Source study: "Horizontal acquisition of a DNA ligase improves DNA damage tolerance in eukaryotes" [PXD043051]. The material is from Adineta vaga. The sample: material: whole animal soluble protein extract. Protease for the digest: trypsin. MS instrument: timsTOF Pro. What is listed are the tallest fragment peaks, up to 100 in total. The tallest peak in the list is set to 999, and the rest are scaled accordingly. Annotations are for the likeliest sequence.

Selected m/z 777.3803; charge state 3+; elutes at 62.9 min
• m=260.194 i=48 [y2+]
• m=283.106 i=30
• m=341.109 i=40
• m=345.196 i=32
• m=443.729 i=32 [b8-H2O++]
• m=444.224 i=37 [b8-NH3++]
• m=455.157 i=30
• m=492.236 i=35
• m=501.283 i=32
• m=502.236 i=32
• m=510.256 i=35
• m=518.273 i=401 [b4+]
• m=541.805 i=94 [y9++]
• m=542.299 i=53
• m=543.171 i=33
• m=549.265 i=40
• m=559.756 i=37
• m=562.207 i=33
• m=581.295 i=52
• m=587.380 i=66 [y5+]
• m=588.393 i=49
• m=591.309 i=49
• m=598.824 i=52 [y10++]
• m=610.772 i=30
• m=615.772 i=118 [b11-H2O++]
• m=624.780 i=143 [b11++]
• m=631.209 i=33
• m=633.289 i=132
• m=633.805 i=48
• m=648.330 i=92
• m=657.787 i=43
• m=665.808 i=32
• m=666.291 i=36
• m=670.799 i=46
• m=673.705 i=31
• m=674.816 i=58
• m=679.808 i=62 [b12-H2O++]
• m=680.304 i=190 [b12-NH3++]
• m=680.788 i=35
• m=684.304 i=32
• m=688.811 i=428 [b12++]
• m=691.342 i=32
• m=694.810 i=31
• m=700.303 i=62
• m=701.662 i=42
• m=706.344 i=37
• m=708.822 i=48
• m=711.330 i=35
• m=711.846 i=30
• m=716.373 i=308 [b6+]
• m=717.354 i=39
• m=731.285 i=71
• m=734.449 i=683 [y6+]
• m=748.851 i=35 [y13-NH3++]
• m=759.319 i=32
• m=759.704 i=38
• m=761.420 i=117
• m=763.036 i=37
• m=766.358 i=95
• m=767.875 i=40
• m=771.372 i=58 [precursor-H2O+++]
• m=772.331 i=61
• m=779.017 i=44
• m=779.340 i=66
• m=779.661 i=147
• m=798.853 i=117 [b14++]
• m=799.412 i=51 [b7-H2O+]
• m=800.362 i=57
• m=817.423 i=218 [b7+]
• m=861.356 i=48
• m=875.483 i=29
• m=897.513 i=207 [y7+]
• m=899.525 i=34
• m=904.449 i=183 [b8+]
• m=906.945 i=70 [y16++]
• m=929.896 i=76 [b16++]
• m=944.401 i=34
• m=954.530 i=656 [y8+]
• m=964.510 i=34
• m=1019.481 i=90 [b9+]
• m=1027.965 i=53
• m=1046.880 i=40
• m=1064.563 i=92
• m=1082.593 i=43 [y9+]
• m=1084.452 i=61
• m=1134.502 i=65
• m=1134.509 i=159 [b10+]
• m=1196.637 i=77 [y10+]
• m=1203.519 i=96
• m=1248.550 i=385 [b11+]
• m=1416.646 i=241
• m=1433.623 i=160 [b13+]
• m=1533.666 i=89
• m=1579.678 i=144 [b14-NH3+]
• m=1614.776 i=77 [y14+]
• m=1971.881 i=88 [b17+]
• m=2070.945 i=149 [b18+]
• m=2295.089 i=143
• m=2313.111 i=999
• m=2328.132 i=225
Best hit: RPYTPTTSDDNQGYFDLVIK, probability 0.99
Formula: C104H156N26O35; Cleavages seen: 14 of 19; Residues the ladder does not order: R1-T4, P5-T6, I19-K20